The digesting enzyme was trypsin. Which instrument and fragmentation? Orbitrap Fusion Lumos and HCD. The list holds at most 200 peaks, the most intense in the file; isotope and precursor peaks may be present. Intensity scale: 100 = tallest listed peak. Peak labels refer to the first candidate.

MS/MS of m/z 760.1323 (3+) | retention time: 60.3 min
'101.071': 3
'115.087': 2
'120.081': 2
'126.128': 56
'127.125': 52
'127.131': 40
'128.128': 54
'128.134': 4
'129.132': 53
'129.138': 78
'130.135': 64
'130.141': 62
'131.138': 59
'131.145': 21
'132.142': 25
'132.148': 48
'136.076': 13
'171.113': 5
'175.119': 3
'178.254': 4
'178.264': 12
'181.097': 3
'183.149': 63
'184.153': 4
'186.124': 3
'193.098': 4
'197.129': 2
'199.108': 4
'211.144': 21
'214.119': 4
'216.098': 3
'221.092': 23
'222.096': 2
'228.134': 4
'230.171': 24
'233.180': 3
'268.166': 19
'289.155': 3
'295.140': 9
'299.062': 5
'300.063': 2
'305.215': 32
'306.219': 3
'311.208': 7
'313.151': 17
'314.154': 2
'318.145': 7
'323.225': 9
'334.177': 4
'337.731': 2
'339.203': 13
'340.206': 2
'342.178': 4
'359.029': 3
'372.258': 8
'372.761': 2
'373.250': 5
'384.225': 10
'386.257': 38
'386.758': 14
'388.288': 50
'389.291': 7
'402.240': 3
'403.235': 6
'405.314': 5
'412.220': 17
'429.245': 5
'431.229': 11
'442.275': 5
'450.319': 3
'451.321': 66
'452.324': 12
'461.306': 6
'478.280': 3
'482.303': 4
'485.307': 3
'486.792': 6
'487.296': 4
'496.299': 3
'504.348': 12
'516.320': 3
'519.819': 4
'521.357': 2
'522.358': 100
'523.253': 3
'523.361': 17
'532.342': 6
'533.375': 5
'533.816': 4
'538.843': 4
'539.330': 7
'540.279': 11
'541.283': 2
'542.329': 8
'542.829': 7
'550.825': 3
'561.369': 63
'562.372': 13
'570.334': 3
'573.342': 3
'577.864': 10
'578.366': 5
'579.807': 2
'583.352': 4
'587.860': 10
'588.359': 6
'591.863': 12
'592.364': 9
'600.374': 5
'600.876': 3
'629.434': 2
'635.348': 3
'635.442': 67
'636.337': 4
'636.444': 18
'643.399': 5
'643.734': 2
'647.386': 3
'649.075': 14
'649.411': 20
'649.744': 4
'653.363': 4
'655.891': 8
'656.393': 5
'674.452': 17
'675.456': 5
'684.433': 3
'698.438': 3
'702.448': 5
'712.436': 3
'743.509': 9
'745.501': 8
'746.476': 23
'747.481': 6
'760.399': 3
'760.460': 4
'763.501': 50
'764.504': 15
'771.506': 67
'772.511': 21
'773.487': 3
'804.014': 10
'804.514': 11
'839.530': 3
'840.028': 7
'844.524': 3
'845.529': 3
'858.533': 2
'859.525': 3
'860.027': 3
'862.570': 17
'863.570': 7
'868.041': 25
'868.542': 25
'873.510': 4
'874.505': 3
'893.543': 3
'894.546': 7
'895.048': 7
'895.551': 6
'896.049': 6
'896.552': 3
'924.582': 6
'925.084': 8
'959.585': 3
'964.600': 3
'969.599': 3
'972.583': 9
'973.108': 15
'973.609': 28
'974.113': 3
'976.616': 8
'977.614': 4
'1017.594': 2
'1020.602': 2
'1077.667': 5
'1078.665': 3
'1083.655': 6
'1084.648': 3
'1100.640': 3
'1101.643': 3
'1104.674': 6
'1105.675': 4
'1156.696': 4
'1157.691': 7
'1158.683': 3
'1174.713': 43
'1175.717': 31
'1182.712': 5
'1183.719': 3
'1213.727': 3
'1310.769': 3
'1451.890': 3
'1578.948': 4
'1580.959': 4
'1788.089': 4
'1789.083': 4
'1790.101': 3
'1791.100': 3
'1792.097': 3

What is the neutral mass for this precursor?
2277.375 Da, where the mass equals 3 times (m/z − 1.00728).

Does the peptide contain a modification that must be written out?
Yes - a TMTpro tag on K8 and a TMTpro tag on K16.

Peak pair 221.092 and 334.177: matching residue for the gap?
Gap 113.085: leucine or isoleucine (L/I), residue mass 113.084.

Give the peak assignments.
| m/z | ion |
|---|---|
| 451.321 | y1 +K[TMTpro] |
| 522.358 | y2 +A |
| 635.442 | y3 +L |
| 763.501 | y4 +Q |
| 862.570 | y5 +V |
| 976.616 | y6 +N |
| 1077.667 | y7 +T |
| 539.330 | y7^2+ |
| 1174.713 | y8 +P |
| 587.860 | y8^2+ |
| 804.014 | y9^2+ +K[TMTpro] |
| 839.530 | y10^2+ +A |
| 868.041 | y11^2+ +G |
| 924.582 | y12^2+ +I |
| 973.108 | y13^2+ +P |
| 649.075 | y13^3+ |
| 221.092 | b2 +YG |
| 334.177 | b3 +I |
| 431.229 | b4 +P |
| 1104.674 | b8 |
| 504.348 | y2-H2O |
| 746.476 | y4-NH3 |
| 959.585 | y6-NH3 |
| 1156.696 | y8-H2O |
| 1157.691 | y8-NH3 |
| 859.525 | y11-NH3^2+ |
| 964.600 | y13-NH3^2+ |
| 193.098 | a2 |
| 403.235 | a4 |
| 268.166 | internal GIP |
| 295.140 | internal PTN-H2O |
| 313.151 | internal PTN |
| 339.203 | internal PIGA |
| 342.178 | internal NVQ |
| 412.220 | internal PTNV |
| 540.279 | internal PTNVQ |
| 561.369 | internal GAK[TMTpro] |
| 653.363 | internal PTNVQL |
| 674.452 | internal IGAK[TMTpro] |
| 702.448 | internal AK[TMTpro]PT |
| 771.506 | internal PIGAK[TMTpro] |
| 101.071 | imm. Q |
| 136.076 | imm. Y |
| 305.215 | tag ion |
| 126.128 | reporter |
| 127.125 | reporter |
| 127.131 | reporter |
| 128.128 | reporter |
| 128.134 | reporter |
| 129.132 | reporter |
| 129.138 | reporter |
| 130.135 | reporter |
| 130.141 | reporter |
| 131.138 | reporter |
| 131.145 | reporter |
| 132.142 | reporter |
| 132.148 | reporter |
| 222.096 | b2 isotope |
| 306.219 | tag ion isotope |
| 314.154 | internal PTN isotope |
| 340.206 | internal PIGA isotope |
| 452.324 | y1 isotope |
| 523.361 | y2 isotope |
| 541.283 | internal PTNVQ isotope |
| 562.372 | internal GAK[TMTpro] isotope |
| 588.359 | y8^2+ isotope |
| 636.444 | y3 isotope |
| 649.411 | y13^3+ isotope |
| 649.744 | y13^3+ 2nd isotope |
| 675.456 | internal IGAK[TMTpro] isotope |
| 747.481 | y4-NH3 isotope |
| 764.504 | y4 isotope |
| 772.511 | internal PIGAK[TMTpro] isotope |
| 804.514 | y9^2+ isotope |
| 860.027 | y11-NH3^2+ isotope |
| 863.570 | y5 isotope |
| 868.542 | y11^2+ isotope |
| 925.084 | y12^2+ isotope |
| 973.609 | y13^2+ isotope |
| 974.113 | y13^2+ 2nd isotope |
| 977.614 | y6 isotope |
| 1078.665 | y7 isotope |
| 1105.675 | b8 isotope |
| 1175.717 | y8 isotope |

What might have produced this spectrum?
#1 YGIPIGAK[TMTpro]PTNVQLAK[TMTpro] | near certain, 99%